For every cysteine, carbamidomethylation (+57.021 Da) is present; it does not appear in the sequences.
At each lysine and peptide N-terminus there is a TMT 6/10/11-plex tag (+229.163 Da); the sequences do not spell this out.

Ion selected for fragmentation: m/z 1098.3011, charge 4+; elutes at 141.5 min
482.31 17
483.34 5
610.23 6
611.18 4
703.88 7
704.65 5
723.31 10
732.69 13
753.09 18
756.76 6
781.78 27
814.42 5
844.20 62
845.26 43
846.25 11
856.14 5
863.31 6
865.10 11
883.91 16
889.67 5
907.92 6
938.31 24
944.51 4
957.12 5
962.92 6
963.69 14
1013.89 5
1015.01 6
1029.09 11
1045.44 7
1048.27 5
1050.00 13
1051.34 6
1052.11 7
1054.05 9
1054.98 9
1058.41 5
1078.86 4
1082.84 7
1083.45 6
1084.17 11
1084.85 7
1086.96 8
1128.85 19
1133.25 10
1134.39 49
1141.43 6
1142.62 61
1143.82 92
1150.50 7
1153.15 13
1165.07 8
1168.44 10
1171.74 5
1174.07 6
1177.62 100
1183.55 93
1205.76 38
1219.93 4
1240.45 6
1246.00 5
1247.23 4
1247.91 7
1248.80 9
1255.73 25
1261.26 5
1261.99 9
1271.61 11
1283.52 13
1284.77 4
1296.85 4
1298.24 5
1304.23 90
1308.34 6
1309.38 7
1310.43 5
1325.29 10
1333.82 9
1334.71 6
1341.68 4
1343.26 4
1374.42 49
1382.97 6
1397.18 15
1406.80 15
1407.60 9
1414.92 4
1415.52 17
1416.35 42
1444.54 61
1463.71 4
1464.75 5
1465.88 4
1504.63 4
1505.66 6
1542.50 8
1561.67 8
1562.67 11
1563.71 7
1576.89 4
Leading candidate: EHQEQEPELGGAHAANVASVPIATYGPVS(+79.97)PTVSFQPLPR (prob. 80%); alternatively EHQEQEPELGGAHAANVASVPIATYGPVSPT(+79.97)VSFQPLPR (prob. 10%)
Taxon: Mus musculus
What each peak is, taking the likeliest candidate: 482.31 = y4, 483.34 = y4 13C, 610.23 = y5, 732.69 = b11++ or y14-H3PO4++, 753.09 = b4 or y13++, 844.20 = y7, 845.26 = y7 13C, 1054.05 = y19++, 1141.43 = y10, 1142.62 = b20++, 1283.52 = b23++, 1333.82 = b24++, 1415.52 = b25++ or y28-H3PO4++, 1504.63 = y13, 1561.67 = y14

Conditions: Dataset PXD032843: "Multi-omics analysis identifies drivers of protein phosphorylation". The specimen is from Mus musculus. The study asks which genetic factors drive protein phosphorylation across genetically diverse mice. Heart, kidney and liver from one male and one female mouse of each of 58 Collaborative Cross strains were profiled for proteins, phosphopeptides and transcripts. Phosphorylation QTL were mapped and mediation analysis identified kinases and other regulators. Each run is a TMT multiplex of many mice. Sample conditions: strain: Collaborative Cross strains (mixed in multiplex); material: liver; treatment: fasted 6 hours; extract: Fe-NTA phosphopeptide enrichment; multiplexed samples: male and female mice of 58 Collaborative Cross strains plus pooled reference. The sample was digested using trypsin. Frag. method: CID. Fragment tolerance: 0.5 m/z.